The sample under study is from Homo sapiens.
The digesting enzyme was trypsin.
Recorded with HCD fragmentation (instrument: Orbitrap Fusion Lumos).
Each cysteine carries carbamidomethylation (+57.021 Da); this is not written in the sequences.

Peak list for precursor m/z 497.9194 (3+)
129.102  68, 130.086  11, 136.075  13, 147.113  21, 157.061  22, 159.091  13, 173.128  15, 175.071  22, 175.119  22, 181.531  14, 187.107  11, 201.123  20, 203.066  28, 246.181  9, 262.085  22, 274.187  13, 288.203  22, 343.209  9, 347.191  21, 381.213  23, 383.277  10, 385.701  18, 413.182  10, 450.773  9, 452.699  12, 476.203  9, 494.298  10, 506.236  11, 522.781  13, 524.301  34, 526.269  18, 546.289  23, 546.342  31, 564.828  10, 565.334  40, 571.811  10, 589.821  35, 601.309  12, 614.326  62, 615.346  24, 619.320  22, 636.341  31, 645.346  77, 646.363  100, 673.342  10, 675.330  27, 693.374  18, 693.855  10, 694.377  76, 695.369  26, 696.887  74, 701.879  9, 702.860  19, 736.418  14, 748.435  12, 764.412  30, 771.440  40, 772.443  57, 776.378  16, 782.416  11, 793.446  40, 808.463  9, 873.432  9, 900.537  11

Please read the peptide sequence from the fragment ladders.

Charge 3+ and m/z 497.9194 put the neutral mass of the precursor at 1490.736 Da.

y ladder (C-terminus first), start = water + proton (19.018):
y1 175.119: +156.101 = R
y2 288.203: +113.084 = L/I
y4 546.289: +258.086 = possibly E + E
y5 675.330: +129.041 = E
y6 776.378: +101.048 = T
y7 873.432: +97.054 = P
Subtracting the last y ion from MH+: 618.31 = a gap that this step does not resolve

In the b series, reading runs from the N-terminus and begins at a proton (1.007):
b2 203.066: +202.059 = a gap, perhaps A + M, or D + S
b4 506.236: +303.170 = a gap, perhaps F + R
b5 619.320: +113.084 = L/I

Reading, N- to C-terminus: <202.059><303.170>LPTE<258.086>LR (unresolved stretches are given as masses). Each L may be isoleucine.

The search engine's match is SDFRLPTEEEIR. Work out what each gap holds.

SD accounts for the 202.059 gap (calc. 202.059).
FR accounts for the 303.170 gap (calc. 303.170).
EE accounts for the 258.086 gap (calc. 258.085).
Peptide mass: 1490.737 Da (calculated).

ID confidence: confident
Interpreted peaks:
175.07: a_2+
175.12: y_1+
203.07: b_2+
288.20: y_2+
506.24: b_4+
546.29: y_4+
571.81: y_9++
601.31: b_5-H2O+
619.32: b_5+
636.34: y_10-H2O++
645.35: y_10++
675.33: y_5+
693.86: y_11-H2O++
702.86: y_11++
776.38: y_6+
873.43: y_7+
Apparently also in the isolation window: SDVEAIFSK (2+, m/z 498.26): y_1+ 147.11, y_3+ 381.21, y_4+ 494.30, y_5+ 565.33, y_6+ 694.38, y_7+ 793.45